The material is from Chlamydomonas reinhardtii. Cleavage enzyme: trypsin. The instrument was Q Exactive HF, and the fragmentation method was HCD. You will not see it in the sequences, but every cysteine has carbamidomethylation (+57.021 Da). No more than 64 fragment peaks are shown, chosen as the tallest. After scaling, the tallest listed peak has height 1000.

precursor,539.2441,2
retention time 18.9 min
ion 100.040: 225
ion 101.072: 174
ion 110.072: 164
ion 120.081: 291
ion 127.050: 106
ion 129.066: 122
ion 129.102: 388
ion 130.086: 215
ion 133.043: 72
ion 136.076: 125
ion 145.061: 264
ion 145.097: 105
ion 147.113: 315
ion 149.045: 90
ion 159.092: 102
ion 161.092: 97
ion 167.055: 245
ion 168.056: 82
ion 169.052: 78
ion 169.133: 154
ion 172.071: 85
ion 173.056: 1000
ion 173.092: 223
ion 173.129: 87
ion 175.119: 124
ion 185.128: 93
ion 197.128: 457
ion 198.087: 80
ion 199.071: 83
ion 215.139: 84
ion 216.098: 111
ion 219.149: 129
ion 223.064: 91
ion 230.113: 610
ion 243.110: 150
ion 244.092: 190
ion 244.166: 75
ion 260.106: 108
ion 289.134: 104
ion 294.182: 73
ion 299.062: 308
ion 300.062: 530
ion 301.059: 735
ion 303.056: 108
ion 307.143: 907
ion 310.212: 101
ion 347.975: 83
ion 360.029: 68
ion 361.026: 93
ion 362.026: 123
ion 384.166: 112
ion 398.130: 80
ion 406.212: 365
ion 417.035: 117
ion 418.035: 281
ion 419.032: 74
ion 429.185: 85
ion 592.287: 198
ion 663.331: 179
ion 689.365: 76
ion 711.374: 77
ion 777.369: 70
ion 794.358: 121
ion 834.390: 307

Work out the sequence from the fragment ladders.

Precursor neutral mass is 1076.474 Da (m/z 539.2441, charge state 2+).

y ladder (C-terminus first), start = water + proton (19.018):
y1 147.113: +128.095 = K
y2 307.143: +160.030 = C(+57.02)
y3 406.212: +99.069 = V
y4 592.287: +186.075 = W
y5 663.331: +71.044 = A
y6 777.369: +114.038 = N
y7 834.390: +57.021 = G
From the last y ion to the whole peptide (MH+): 243.09 = possibly D + Q, or E + N, or G + W (order not shown)

b ions, from the N-terminus, starting at a proton (1.007):
b2 173.056: +172.049 = possibly D + G (order not shown)
b3 244.092: +71.036 = A

The steps fix [172.049 Da]AGNAWVCK, where a mass stands for residues that they leave open.

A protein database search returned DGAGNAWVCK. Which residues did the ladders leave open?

Gap 172.049 -> DG (172.048)
Total: 1076.471 Da calculated, 1076.474 Da from the precursor.

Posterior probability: 99%
Peaks accounted for:
* 129.10 = y1-H2O
* 130.09 = y1-NH3
* 133.04 = Imm-C(cam)
* 145.06 = a2
* 147.11 = y1
* 159.09 = Imm-W
* 173.06 = b2
* 216.10 = a3
* 243.11 = int. AGN
* 244.09 = b3
* 289.13 = y2-H2O
* 307.14 = y2
* 398.13 = b5-NH3
* 406.21 = y3
* 429.19 = int. GNAW
* 592.29 = y4
* 663.33 = y5
* 777.37 = y6
* 834.39 = y7